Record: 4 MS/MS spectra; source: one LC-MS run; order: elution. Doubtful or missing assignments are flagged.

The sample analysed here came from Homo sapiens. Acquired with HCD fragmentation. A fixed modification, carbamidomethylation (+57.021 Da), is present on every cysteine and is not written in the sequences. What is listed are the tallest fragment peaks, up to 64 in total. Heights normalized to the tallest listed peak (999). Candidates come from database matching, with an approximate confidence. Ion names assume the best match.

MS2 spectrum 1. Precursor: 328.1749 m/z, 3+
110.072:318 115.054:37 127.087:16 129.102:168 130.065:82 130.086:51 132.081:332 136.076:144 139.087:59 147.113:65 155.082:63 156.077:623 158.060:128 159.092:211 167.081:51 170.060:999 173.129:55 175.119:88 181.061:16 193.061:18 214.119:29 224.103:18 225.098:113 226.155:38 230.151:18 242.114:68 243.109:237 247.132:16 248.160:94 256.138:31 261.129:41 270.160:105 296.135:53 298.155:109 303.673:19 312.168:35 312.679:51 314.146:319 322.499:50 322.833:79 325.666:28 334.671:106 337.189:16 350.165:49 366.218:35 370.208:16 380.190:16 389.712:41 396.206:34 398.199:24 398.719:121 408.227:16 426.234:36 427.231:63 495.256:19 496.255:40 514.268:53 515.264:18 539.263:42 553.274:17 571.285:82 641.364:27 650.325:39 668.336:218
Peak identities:
ion	m/z
y(1)	156.077
y(3)	314.146
immonium H	110.072
y(2)	243.109
y(7)	668.336
immonium W	159.092
y(8)^2	398.719
y(2)-18	225.098
b(2)-17	298.155
y(7)^2	334.671
y(6)	571.285
int PGS	242.114
int PG	155.082
y(4)	427.231
y(3)-18	296.135
y(5)	514.268
precursor-17^3	322.499
b(5)-17	539.263
y(8)-18^2	389.712
y(5)-18	496.255
y(7)-18	650.325
int KP	226.155
int PGSLA	426.234
y(4)^2	214.119
y(7)-18^2	325.666
int PGS-18	224.103
y(6)-18	553.274
int KPGS	370.208
int PG-28	127.087
Suggested sequence: WKPGSLASH
Estimated probability: 0.99
Lower-ranked matches: none
Chemical formula: C45H67N13O12; Intensity explained: 51%; Organism: Homo sapiens; Neutral mass: 981.503 Da; Stretches of unproven order: none

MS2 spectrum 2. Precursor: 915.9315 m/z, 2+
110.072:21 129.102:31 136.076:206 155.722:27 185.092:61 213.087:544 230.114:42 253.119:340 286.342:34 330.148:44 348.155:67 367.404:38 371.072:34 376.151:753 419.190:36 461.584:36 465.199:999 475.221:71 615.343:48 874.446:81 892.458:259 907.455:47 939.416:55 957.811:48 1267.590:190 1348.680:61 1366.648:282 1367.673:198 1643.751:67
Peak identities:
ion	m/z
y(12)	1366.648
immonium Y	136.076
y(4)	475.221
y(14)-17	1643.751
immonium H	110.072
Suggested sequence: [Acetyl]-KFFVKCSGCTVVGYH
Estimated probability: 0.55
Lower-ranked matches: none
Neutral mass: 1829.848 Da

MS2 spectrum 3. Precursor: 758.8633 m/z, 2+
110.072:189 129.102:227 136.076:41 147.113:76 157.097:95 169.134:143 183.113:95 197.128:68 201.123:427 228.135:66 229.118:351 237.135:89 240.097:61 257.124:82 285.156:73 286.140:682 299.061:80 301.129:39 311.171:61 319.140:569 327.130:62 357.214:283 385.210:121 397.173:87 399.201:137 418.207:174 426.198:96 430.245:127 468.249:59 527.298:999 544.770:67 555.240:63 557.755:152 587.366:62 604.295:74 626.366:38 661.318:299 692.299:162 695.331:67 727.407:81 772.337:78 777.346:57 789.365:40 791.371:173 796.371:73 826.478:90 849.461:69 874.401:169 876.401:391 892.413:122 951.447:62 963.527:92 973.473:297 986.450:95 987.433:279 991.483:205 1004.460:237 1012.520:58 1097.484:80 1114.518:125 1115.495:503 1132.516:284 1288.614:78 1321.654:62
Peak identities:
ion	m/z
b(3)	286.140
y(2)	319.140
y(9)-17	1115.495
a(2)	201.123
y(7)	876.401
b(2)	229.118
y(5)	661.318
y(9)	1132.516
a(4)	357.214
y(8)-17	987.433
y(8)	1004.460
int GV-28	129.102
immonium H	110.072
y(3)	418.207
y(9)-18^2	557.755
y(9)-18	1114.518
b(4)	385.210
int GV	157.097
y(8)-18	986.450
int VH	237.135
int QQ	257.124
y(6)-17	772.337
y(11)	1288.614
y(4)	604.295
int GVQ	285.156
int VQ	228.135
immonium Y	136.076
y(6)	789.365
y(2)-18	301.129
Suggested sequence: N[Deamidated]LGVQQSQGWVHY
Estimated probability: 0.99
Lower-ranked matches: none
Chemical formula: C68H97N19O21; Intensity explained: 59%; Organism: Homo sapiens; Neutral mass: 1515.712 Da; Stretches of unproven order: N1-L2, H12-Y13
Likely co-fragmented peptide: PVNDEHVTVPPWK (2+, m/z 759.39): y(1) 147.113, b(2) 197.128, b(3) 311.171, b(4) 426.198, y(3) 430.245, y(4) 527.298, b(5) 555.240, y(5) 626.366, b(6) 692.299, b(7) 791.371, y(7) 826.478, b(8) 892.413, b(9) 991.483, y(11) 1321.654

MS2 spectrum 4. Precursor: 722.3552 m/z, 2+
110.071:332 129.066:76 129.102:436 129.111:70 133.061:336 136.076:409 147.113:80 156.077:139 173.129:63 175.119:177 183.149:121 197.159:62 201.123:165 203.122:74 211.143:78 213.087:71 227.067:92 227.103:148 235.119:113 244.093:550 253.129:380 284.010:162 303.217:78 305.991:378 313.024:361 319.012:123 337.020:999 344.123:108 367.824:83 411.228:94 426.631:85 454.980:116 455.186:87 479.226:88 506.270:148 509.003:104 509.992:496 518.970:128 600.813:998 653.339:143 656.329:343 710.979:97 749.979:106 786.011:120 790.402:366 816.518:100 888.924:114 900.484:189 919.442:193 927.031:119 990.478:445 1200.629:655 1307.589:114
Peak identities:
ion	m/z
y(10)^2	600.813
y(10)	1200.629
b(2)	244.093
y(8)	990.478
y(6)	790.402
y(11)-17^2	656.329
immonium H	110.071
y(7)	919.442
y(1)	175.119
y(4)	506.270
y(5)	653.339
b(2)-17	227.067
int FSPF	479.226
Suggested sequence: DQPLAEHFSPFR
Estimated probability: 0.99
Lower-ranked matches: none
Chemical formula: C66H94N18O19; Intensity explained: 39%; Organism: Homo sapiens; Neutral mass: 1442.696 Da; Stretches of unproven order: D1-Q2, P3-L4, S9-F11